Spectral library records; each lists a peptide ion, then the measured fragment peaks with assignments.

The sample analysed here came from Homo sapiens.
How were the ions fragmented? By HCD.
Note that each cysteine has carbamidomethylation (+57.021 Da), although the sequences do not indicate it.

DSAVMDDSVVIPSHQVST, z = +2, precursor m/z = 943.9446
110.071,11.8% <H immonium>
129.103,6.7%
136.076,6.9%
147.113,4.8%
175.120,8.1%
185.056,19.9% <b2-H2O>
199.181,5.1%
203.067,10.9% <b2>
203.122,6.0%
204.135,6.4%
211.145,5.3% <internal IP>
213.124,4.6%
228.135,7.2% <internal QV>
247.075,4.2% <internal MD>
256.093,100.0% <b3-H2O>
258.145,4.3% <internal SAV>
266.126,12.3% <internal HQ>
274.104,58.1% <b3>
284.125,5.5% <internal DSV-H2O>
291.168,7.2%
294.158,5.8%
302.137,5.2% <internal DSV>
304.141,9.7% <internal PSH-H2O>
322.152,7.0% <internal PSH>
328.152,4.7%
339.180,7.1%
345.176,12.8% <a4>
346.144,4.3% <internal VMD>
352.200,4.7%
355.163,5.6% <b4-H2O>
355.234,4.2%
357.252,9.0%
362.104,8.2% <internal MDD>
363.142,4.3%
365.196,5.0% <internal HQV>
366.130,4.5%
373.172,48.7% <b4>
381.154,6.6%
385.173,7.8%
399.154,5.4%
399.189,4.3%
401.205,7.0% <internal DSVV>
412.257,4.1%
416.216,5.3% <y4-H2O>
417.163,9.2% <internal DDSV>
424.185,6.5%
431.127,5.4%
432.203,4.4%
442.196,5.8%
449.136,6.8% <internal MDDS>
450.210,56.8% <internal PSHQ>
452.227,7.0% <internal SHQV>
461.172,7.1% <internal VMDD>
462.211,5.4%
477.232,15.1%
486.204,5.0% <b5-H2O>
502.198,4.3%
504.215,11.0% <b5>
516.231,7.1%
521.286,7.2%
530.194,6.9%
531.271,7.7%
541.263,4.8%
548.206,5.8%
548.272,5.4%
549.278,45.9% <internal PSHQV>
563.297,8.9%
571.283,17.8% <y5>
605.290,18.0%
618.305,5.6%
619.241,4.4% <b6>
619.280,4.3%
636.310,14.0% <internal PSHQVS>
647.279,5.0%
662.362,13.5%
690.262,5.4%
690.365,4.8%
718.375,10.2%
719.355,5.4%
738.347,6.8% <y7-NH3>
742.460,6.1%
755.369,96.9% <y7>
761.436,7.4%
803.290,12.1% <b8-H2O>
821.306,10.2% <b8>
821.383,3.9%
831.463,4.4%
868.454,29.7% <y8>
884.350,4.2%
902.351,10.0% <b9-H2O>
920.377,5.4% <b9>
967.529,9.4% <y9>
1043.630,3.8%
1061.366,4.1%
1066.607,6.2% <y10>
1209.584,5.7%
1268.667,4.5% <y12>
1383.699,6.5% <y13>
1491.407,4.4%
1514.716,11.9% <y14>
Conf.: high, 99%

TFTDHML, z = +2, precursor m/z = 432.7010
110.072,14.6% <H immonium>
120.082,21.6% <F immonium>
132.082,1.1%
132.102,2.0% <y1>
156.078,6.3%
158.097,4.4%
160.113,2.0%
176.108,8.7%
177.102,6.7%
186.092,1.1%
193.109,3.1%
203.119,2.8%
221.129,100.0% <a2>
225.099,1.7% <internal DH-CO>
236.068,1.3%
241.113,1.8% <internal HM-CO>
249.124,8.2% <b2>
253.094,6.1% <internal DH>
263.143,3.9% <y2>
269.108,9.2% <internal HM>
281.089,1.3%
287.118,1.0%
292.105,2.0%
326.148,1.2%
336.131,11.6% <internal TDH-H2O>
354.142,44.2% <internal TDH>
364.126,1.5%
373.174,1.8% <y6-H2O^2>
373.674,1.9%
382.185,1.0%
384.135,3.1% <internal DHM>
393.170,1.2%
400.203,15.1% <y3>
409.185,2.7%
412.129,1.8%
423.697,1.6% <precursor-H2O^2>
424.197,1.6% <precursor-H2O^2 13C>
439.179,2.0%
455.204,1.0%
457.190,5.0%
467.171,2.6%
473.215,3.1%
483.200,1.7%
485.183,13.4% <internal TDHM>
501.211,3.3% <internal FTDH>
503.196,1.5%
515.230,4.3% <y4>
523.198,1.0%
541.205,2.5%
556.252,3.1%
574.267,1.5% <a5>
584.246,3.7% <b5-H2O>
598.266,4.5% <y5-H2O>
602.260,1.8% <b5>
604.258,1.1%
614.240,1.2%
616.278,22.3% <y5>
626.265,2.2%
632.254,3.0%
745.334,2.0% <y6-H2O>
763.347,4.7% <y6>
Conf.: high, 99%